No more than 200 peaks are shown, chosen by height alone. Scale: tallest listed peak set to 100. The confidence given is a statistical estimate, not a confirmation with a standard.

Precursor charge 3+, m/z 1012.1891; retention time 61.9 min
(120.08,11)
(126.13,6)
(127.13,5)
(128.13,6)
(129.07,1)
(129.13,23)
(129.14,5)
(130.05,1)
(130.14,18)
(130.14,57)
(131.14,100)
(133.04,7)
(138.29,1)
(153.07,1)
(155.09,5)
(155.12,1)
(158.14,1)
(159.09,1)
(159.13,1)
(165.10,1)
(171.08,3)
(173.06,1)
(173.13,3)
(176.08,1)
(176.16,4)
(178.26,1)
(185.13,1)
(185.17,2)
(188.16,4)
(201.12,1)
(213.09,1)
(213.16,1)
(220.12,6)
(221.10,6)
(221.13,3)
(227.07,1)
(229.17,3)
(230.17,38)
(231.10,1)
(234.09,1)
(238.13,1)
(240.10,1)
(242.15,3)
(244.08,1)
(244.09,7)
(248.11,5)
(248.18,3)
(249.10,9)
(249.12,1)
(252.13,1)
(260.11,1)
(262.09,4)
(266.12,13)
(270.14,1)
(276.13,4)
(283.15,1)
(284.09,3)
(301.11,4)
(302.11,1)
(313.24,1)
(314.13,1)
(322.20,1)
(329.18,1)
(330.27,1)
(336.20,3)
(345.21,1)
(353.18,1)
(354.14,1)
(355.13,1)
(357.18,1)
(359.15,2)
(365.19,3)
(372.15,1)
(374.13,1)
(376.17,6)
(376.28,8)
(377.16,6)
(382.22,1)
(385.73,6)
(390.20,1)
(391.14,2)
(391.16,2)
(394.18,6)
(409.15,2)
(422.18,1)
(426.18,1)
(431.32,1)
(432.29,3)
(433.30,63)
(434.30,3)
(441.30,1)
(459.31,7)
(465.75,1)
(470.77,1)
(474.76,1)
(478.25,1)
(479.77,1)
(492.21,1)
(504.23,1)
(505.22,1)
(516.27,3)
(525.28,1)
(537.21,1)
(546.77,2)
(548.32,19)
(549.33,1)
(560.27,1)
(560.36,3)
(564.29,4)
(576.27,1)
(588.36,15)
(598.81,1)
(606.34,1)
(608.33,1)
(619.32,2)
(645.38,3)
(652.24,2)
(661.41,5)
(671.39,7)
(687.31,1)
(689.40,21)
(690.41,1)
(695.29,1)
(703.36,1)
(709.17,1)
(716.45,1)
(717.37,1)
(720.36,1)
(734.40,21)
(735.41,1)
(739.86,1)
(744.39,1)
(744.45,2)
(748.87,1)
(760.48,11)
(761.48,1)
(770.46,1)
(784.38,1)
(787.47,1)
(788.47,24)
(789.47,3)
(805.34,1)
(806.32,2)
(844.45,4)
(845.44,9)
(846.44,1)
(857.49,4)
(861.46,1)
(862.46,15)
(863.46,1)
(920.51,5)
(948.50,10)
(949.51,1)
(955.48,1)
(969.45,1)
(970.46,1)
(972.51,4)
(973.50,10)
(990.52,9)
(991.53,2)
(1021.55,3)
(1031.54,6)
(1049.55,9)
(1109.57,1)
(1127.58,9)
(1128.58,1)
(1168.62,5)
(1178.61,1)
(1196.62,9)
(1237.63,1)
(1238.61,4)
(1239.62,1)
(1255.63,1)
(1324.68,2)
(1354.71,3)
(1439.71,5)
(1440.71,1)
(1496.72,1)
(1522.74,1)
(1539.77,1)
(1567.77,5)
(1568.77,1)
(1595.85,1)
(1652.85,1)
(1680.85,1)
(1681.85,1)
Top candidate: K[TMT6plex]TETVC[Carbamidomethyl]TFQDGALVQHQQWDGK[TMT6plex]
Confidence in the match: 0.99
Alternative assignments: none found
Molecular formula: C127[13C]8H210N34[15N]2O41S | Calculated mass: 3033.5384 Da | Mass error: +2.3 ppm | Explained intensity: 85% | Residues whose order the peaks leave open: K1-T2
Assignments: 376.28 y1, 433.30 y2, 548.32 y3, 734.40 y4, 862.46 y5, 990.52 y6, 1127.58 y7, 564.29 y7²⁺, 1255.63 y8, 1354.71 y9, 1595.85 y12, 459.31 b2, 588.36 b3, 689.40 b4, 345.21 b4²⁺, 788.47 b5, 948.50 b6, 474.76 b6²⁺, 1049.55 b7, 525.28 b7²⁺, 1196.62 b8, 598.81 b8²⁺, 1324.68 b9, 1439.71 b10, 720.36 b10²⁺, 1496.72 b11, 748.87 b11²⁺, 1567.77 b12, 784.38 b12²⁺, 1680.85 b13, 717.37 y4-NH3, 844.45 y5-H2O, 845.44 y5-NH3, 972.51 y6-H2O, 973.50 y6-NH3, 1109.57 y7-H2O, 1237.63 y8-H2O, 1238.61 y8-NH3, 619.32 y8-H2O²⁺, 441.30 b2-H2O, 671.39 b4-H2O, 336.20 b4-H2O²⁺, 770.46 b5-H2O, 385.73 b5-H2O²⁺, 465.75 b6-H2O²⁺, 1031.54 b7-H2O, 516.27 b7-H2O²⁺, 1178.61 b8-H2O, 739.86 b11-H2O²⁺, 330.27 a1, 431.32 a2, 560.36 a3, 661.41 a4, 760.48 a5, 920.51 a6, 1021.55 a7, 1168.62 a8, 1539.77 a12, 1652.85 a13, 129.07 int GA, 173.06 int DG, 173.13 int TV-CO, 185.13 int AL, 185.17 int LV-CO, 201.12 int TV, 213.09 int TE-H2O, 213.16 int LV, 221.13 int TF-CO, 231.10 int TE, 234.09 int C[Carbamidomethyl]T-CO, 238.13 int QH-CO, 242.15 int GAL, 244.08 int C[Carbamidomethyl]T-H2O, 244.09 int QD, 249.12 int TF, 260.11 int VC[Carbamidomethyl], 262.09 int C[Carbamidomethyl]T, 266.12 int QH, 276.13 int FQ, 301.11 int QDG, 302.11 int WD, 357.18 int DGAL, 365.19 int VQH, 372.15 int QDGA, 391.14 int C[Carbamidomethyl]TF-H2O, 391.16 int FQD, 394.18 int QHQ, 409.15 int C[Carbamidomethyl]TF, 492.21 int TFQD, 537.21 int C[Carbamidomethyl]TFQ, 120.08 imm F, 133.04 imm C(cam), 159.09 imm W, 230.17 cleaved tag, 126.13 reporter, 127.13 reporter, 128.13 reporter, 129.13 reporter, 129.14 reporter, 130.14 reporter, 130.14 reporter, 131.14 reporter, 434.30 y2 isotope, 549.33 y3 isotope, 690.41 b4 isotope, 735.41 y4 isotope, 761.48 a5 isotope, 789.47 b5 isotope, 846.44 y5-NH3 isotope, 863.46 y5 isotope, 949.51 b6 isotope, 991.53 y6 isotope, 1128.58 y7 isotope, 1239.62 y8-NH3 isotope, 1440.71 b10 isotope, 1568.77 b12 isotope, 1681.85 b13 isotope

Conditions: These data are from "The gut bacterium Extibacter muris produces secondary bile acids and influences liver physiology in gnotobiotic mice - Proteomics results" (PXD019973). The biological source of the sample is Mus musculus. The sample: material: liver. The digesting enzyme was trypsin. Measurements were performed with Q Exactive HF as the instrument.